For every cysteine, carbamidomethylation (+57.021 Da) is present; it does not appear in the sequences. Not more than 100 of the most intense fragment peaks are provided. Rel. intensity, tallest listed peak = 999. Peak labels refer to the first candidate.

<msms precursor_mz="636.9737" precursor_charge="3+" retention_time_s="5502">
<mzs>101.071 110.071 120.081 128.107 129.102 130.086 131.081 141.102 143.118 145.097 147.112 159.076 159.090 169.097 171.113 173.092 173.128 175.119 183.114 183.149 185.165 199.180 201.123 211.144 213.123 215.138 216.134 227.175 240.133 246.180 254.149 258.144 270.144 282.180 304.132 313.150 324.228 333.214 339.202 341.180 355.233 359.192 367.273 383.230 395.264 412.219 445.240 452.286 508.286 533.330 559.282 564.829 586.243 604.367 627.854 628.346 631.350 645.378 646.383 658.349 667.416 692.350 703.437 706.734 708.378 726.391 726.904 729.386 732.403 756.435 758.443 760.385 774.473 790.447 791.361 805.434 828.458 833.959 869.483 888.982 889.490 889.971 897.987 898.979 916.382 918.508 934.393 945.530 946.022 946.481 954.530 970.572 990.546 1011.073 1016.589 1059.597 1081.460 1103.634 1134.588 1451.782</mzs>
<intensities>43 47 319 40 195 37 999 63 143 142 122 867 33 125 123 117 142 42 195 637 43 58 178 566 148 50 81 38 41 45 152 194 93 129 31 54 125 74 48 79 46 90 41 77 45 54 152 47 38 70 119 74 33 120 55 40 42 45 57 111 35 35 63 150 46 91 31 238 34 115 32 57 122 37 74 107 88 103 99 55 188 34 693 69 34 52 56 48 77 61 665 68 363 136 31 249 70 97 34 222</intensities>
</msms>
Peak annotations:
  147.112 y1
  445.240 y4
  559.282 y5
  658.349 y6
  729.386 y7
  828.458 y8
  171.113 b2
  586.243 b6
  934.393 b10
  1081.460 b11
  129.102 y1-H2O
  130.086 y1-NH3
  216.134 y2-H2O
  916.382 b10-H2O
  143.118 a2
  258.144 a3
  101.071 imm. Q
  120.081 imm. F
Peptide: IGDGDQFGSGFVAVNPNSK
Match probability: 0.90
Modifications: none; Calculated mass: 1907.9014 Da; Precursor mass error: -1.1 ppm; Matched intensity: 17%; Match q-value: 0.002; Order not shown by the fragments: I1-G2, D3-Q6, F7-G10, P16-S18
Likely also present: SAVTAPIIGASKPNHLTDAVASLSVK [z=4] - b2 159.076, y2 246.180, y3 333.214, b4 359.192, y5 533.330, y6 604.367, y7 703.437, y8 774.473, y10 990.546, y11 1103.634, y14 1451.782

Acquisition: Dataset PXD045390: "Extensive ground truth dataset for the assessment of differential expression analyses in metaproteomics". Enzymatic digestion was performed using trypsin. The peptide ions were fragmented by HCD; the mass spectrometer was Orbitrap Exploris 480.